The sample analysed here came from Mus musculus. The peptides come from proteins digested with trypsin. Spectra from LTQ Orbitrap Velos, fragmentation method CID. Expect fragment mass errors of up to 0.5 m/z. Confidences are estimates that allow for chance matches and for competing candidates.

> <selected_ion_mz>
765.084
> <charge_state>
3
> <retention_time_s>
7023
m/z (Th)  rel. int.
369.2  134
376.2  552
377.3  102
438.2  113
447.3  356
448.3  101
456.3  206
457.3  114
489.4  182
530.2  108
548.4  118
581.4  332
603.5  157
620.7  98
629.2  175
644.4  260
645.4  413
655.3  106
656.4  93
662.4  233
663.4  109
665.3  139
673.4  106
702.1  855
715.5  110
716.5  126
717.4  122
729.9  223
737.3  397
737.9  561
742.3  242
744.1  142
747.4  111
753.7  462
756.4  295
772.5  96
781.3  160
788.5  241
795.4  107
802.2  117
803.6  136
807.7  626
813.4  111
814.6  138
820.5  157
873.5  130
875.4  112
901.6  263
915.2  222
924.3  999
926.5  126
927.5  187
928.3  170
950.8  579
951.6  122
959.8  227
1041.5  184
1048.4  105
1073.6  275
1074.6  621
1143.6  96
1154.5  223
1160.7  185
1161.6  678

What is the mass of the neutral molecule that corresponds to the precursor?
Take the m/z, subtract 1.00728, multiply what remains by 3, and you get 2292.230 Da.

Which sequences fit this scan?
(+229.16)-NLC(+125.05)SEFLQLASANTAK(+229.16) - very high

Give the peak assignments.
y1 376.2 | y1 isotope 377.3 | y2 447.3 | y2 isotope 448.3 | y3 548.4 | y4-18 644.4 | b8^2+ 645.4 | y4 662.4 | y4 isotope 663.4 | b9^2+ 702.1 | y5-18 715.5 | y5-17 716.5 | b10^2+ 737.3 | b11^2+ 781.3 | b12-18^2+ 807.7 | y6 820.5 | b5 901.6 | b14-18^2+ 915.2 | b14^2+ 924.3 | b15-18^2+ 950.8 | b15^2+ 959.8 | b6 1048.4 | b7-18 1143.6 | b7 1161.6

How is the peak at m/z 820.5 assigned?
Ion y6 is the peak at m/z 820.5: the last 6 residues (SANTAK), charge 1+.

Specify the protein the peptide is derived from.
STAM-binding protein (Stambp, Q9CQ26), residues 262 to 277.

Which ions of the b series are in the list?
b5, b6, b7, b8, b9, b10, b11, b14 and b15.

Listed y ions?
y1, y2, y3, y4 and y6.